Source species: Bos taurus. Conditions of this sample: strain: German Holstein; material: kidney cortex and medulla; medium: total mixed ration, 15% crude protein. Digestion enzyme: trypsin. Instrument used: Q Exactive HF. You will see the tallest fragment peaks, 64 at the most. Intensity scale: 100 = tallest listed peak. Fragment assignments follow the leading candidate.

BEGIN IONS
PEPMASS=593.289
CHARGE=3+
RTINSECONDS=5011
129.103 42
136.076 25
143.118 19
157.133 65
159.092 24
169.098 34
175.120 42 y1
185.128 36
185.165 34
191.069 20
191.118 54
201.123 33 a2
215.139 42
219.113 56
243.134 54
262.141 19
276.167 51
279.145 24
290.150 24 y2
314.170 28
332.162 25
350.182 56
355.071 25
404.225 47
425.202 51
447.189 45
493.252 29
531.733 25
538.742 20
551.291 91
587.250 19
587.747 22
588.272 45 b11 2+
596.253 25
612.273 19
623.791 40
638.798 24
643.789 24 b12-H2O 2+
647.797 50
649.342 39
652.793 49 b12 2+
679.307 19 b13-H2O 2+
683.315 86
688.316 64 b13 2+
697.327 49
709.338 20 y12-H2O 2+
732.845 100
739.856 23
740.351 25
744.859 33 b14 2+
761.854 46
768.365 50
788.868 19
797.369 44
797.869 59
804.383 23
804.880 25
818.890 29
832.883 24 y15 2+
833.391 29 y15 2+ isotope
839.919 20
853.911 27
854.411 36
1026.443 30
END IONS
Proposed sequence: IDGGITGNM(diox)RQEAIDR
Chance of being right: 0.20
Also possible: ALM(ox)DISEQLENNQTR (confidence 0.05)
More than one sequence is compatible with the scan.
Precursor neutral mass: 1776.845 Da